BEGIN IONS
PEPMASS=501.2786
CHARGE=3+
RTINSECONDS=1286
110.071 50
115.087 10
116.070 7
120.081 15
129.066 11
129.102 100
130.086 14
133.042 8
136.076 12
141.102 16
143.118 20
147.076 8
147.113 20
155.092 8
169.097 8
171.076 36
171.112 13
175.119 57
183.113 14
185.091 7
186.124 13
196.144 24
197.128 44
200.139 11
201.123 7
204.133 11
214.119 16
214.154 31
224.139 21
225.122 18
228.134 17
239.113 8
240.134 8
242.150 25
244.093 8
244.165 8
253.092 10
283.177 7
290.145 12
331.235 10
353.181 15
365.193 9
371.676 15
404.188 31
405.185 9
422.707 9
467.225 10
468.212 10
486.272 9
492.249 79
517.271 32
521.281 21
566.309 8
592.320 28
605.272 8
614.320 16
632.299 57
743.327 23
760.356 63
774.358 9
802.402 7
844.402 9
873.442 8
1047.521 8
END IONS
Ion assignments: -
Suggested sequence: unassigned

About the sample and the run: Sample from Homo sapiens. Recorded for this sample: material: medulla oblongata; clinical group: normal. Digestion was done with trypsin. Recorded with HCD fragmentation (instrument: Q Exactive HF).